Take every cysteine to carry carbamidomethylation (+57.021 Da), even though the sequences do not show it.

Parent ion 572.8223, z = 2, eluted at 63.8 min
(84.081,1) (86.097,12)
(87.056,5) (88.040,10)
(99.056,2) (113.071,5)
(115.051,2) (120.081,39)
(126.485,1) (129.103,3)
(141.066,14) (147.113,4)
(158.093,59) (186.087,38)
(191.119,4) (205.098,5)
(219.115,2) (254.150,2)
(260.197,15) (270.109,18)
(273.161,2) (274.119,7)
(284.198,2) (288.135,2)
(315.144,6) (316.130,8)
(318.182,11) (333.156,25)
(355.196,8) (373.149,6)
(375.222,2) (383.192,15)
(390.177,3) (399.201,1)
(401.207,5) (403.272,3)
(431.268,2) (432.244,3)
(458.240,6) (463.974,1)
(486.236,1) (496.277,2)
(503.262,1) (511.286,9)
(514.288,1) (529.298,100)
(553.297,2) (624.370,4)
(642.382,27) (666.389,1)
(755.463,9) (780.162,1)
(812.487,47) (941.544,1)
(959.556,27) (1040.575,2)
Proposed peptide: NAFGLLPGDLK [0.99]
Modifications: none
Elemental formula: C53H85N13O15
Calculated mass: 1143.6288 Da
Precursor error: +1.1 ppm
Bonds covered: 9 of 10
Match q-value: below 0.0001
Observed mass: 1143.630 Da
Order not shown by the fragments: N1-A2
Peak annotations:
(84.081,1) [Imm-K-NH3] (86.097,12) [Imm-L/I]
(87.056,5) [a(1)+] (88.040,10) [Imm-D]
(99.056,2) [?] (113.071,5) [?]
(115.051,2) [?] (120.081,39) [Imm-F]
(126.485,1) [?] (129.103,3) [y(1)-H2O+]
(141.066,14) [?] (147.113,4) [y(1)+]
(158.093,59) [a(2)+] (186.087,38) [b(2)+]
(191.119,4) [int(AF-CO)] (205.098,5) [int(FG)]
(219.115,2) [int(AF)] (254.150,2) [?]
(260.197,15) [y(2)+] (270.109,18) [int(PGD)]
(273.161,2) [?] (274.119,7) [?]
(284.198,2) [int(GLL)] (288.135,2) [?]
(315.144,6) [b(3)-H2O+] (316.130,8) [b(3)-NH3+]
(318.182,11) [int(FGL)] (333.156,25) [b(3)+]
(355.196,8) [?] (373.149,6) [b(4)-NH3+]
(375.222,2) [y(3)+] (383.192,15) [int(LPGD)]
(390.177,3) [b(4)+] (399.201,1) [?]
(401.207,5) [?] (403.272,3) [?]
(431.268,2) [int(FGLL)] (432.244,3) [y(4)+]
(458.240,6) [?] (463.974,1) [?]
(486.236,1) [b(5)-NH3+] (496.277,2) [?]
(503.262,1) [b(5)+] (511.286,9) [y(5)-H2O+]
(514.288,1) [?] (529.298,100) [y(5)+]
(553.297,2) [?] (624.370,4) [y(6)-H2O+]
(642.382,27) [y(6)+] (666.389,1) [?]
(755.463,9) [y(7)+] (780.162,1) [?]
(812.487,47) [y(8)+] (941.544,1) [y(9)-H2O+]
(959.556,27) [y(9)+] (1040.575,2) [?]

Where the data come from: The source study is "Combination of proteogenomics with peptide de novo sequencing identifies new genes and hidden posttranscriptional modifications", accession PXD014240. The sample was taken from Sordaria macrospora. The sample: strain: R19027 (wild type); genotype: wild type; genome: PRJNA391581; material: mycelium; time: 7 days; medium: BMM liquid medium; method: trypsin digestion, pH 8. Digestion was done with trypsin.